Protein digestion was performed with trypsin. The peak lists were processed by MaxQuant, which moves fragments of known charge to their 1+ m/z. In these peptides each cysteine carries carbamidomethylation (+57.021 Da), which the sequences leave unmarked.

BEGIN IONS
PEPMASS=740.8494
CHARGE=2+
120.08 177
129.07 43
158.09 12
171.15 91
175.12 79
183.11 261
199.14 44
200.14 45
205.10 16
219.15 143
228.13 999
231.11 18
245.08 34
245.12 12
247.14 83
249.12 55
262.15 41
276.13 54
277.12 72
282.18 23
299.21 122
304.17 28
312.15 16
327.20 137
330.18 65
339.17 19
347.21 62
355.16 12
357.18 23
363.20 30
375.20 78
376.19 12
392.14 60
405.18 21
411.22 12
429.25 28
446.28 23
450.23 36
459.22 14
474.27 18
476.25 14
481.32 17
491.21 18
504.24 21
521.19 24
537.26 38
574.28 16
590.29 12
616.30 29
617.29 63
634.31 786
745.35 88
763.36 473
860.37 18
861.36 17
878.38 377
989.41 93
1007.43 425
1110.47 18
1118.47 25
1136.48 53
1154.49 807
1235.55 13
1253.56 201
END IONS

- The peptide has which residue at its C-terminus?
  It is arginine (R).

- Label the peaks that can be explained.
  120.08  imm. F
129.07  b2
158.09  y1-NH3
171.15  internal VV-CO
175.12  y1
199.14  internal VV
200.14  a3
219.15  internal VF-CO
228.13  b3
245.08  internal ED
245.12  y2-NH3
247.14  internal VF
249.12  internal FE-CO
262.15  y2
277.12  internal FE
299.21  a4
327.20  b4
363.20  y3
392.14  internal FED
446.28  a5
450.23  y4
474.27  b5
491.21  internal VFED
521.19  internal FEDE
537.26  y5
616.30  y6-H2O
617.29  y6-NH3
634.31  y6
745.35  y7-H2O
763.36  y7
860.37  y8-H2O
861.36  y8-NH3
878.38  y8
989.41  y9-H2O
1007.43  y9
1136.48  y10-H2O
1154.49  y10
1235.55  y11-H2O
1253.56  y11

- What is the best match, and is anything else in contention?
  GAVVFEDEPSSTSR (confidence 99%)

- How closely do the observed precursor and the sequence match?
  From the calculated m/z, 740.8494, an error of +0.1 ppm follows.

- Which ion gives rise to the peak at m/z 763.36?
  Peak at m/z 763.36, assigned y7: the last 7 residues (EPSSTSR), charge 1+.